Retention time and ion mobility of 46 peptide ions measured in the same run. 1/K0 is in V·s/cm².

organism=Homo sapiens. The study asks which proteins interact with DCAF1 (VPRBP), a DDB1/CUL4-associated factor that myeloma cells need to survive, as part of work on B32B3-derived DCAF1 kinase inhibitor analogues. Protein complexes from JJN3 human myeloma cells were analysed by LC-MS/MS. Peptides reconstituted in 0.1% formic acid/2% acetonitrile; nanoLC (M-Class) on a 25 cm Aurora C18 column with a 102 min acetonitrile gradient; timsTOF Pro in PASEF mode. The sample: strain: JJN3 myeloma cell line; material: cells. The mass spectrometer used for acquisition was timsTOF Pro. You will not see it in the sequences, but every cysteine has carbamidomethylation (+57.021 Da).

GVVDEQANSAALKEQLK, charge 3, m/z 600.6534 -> 1/K0 0.872, RT 55.8 min
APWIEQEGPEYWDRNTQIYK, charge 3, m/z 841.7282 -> 1/K0 0.939, RT 88.2 min
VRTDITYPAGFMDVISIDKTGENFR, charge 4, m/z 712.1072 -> 1/K0 0.952, RT 97.7 min
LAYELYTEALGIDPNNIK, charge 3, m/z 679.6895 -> 1/K0 0.943, RT 101.8 min
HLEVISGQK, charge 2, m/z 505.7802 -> 1/K0 0.838, RT 32.0 min
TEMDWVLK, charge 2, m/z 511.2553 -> 1/K0 0.832, RT 76.1 min
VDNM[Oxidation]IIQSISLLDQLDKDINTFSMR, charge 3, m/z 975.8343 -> 1/K0 1.048, RT 115.7 min
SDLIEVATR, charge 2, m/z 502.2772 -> 1/K0 0.816, RT 57.1 min
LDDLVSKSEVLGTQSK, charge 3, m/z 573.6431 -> 1/K0 0.811, RT 62.3 min
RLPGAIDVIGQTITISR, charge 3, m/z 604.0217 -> 1/K0 0.916, RT 91.5 min
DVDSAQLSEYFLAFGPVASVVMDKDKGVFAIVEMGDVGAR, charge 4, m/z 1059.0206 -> 1/K0 1.160, RT 118.7 min
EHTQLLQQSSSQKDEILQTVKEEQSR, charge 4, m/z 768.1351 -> 1/K0 0.973, RT 66.5 min
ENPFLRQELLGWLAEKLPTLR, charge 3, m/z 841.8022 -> 1/K0 1.078, RT 109.3 min
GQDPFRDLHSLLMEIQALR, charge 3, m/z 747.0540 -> 1/K0 0.922, RT 111.9 min
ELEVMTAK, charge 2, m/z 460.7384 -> 1/K0 0.789, RT 44.3 min
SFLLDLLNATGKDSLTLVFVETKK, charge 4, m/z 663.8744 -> 1/K0 0.933, RT 113.5 min
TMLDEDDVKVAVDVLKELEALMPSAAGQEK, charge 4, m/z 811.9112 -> 1/K0 1.026, RT 118.7 min
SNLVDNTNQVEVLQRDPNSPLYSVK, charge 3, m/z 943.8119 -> 1/K0 0.984, RT 84.3 min
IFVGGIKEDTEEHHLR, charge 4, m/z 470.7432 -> 1/K0 0.759, RT 50.3 min
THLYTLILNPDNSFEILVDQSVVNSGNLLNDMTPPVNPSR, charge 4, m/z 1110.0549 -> 1/K0 1.188, RT 116.9 min
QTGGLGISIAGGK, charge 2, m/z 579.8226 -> 1/K0 0.875, RT 58.5 min
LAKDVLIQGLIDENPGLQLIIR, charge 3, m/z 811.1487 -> 1/K0 0.954, RT 109.6 min
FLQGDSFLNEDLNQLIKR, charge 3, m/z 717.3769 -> 1/K0 0.941, RT 99.8 min
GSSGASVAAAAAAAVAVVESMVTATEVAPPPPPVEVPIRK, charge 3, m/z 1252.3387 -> 1/K0 1.387, RT 118.8 min
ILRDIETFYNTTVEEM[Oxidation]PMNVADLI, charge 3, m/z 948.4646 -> 1/K0 1.023, RT 111.2 min
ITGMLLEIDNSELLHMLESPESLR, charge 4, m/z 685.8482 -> 1/K0 0.902, RT 108.4 min
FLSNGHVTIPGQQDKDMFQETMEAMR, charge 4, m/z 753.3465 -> 1/K0 0.861, RT 91.6 min
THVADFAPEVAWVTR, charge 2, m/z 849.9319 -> 1/K0 1.060, RT 87.6 min
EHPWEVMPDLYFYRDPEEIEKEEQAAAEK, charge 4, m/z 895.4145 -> 1/K0 1.019, RT 97.5 min
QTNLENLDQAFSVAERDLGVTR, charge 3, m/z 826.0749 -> 1/K0 1.056, RT 104.7 min
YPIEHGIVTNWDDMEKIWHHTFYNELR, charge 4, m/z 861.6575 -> 1/K0 1.012, RT 102.6 min
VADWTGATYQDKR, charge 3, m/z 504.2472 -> 1/K0 0.791, RT 44.4 min
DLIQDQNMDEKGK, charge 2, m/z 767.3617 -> 1/K0 1.026, RT 42.7 min
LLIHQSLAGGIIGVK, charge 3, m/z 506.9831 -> 1/K0 0.824, RT 78.6 min
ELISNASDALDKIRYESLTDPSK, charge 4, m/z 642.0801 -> 1/K0 0.860, RT 89.9 min
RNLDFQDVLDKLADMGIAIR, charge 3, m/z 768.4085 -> 1/K0 0.963, RT 111.7 min
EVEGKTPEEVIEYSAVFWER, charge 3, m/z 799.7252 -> 1/K0 1.012, RT 101.8 min
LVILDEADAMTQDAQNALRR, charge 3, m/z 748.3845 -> 1/K0 0.994, RT 100.7 min
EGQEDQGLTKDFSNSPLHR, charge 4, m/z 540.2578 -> 1/K0 0.792, RT 58.4 min
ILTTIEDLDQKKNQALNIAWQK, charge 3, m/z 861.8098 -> 1/K0 1.000, RT 88.1 min
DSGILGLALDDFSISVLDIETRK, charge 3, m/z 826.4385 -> 1/K0 1.045, RT 118.4 min
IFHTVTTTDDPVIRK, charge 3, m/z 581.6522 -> 1/K0 0.834, RT 51.3 min
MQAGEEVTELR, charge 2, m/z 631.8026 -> 1/K0 0.899, RT 52.2 min
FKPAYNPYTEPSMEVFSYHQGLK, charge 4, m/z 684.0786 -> 1/K0 0.912, RT 85.2 min
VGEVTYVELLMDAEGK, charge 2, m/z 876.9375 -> 1/K0 1.096, RT 103.6 min
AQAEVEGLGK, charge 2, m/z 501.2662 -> 1/K0 0.807, RT 37.3 min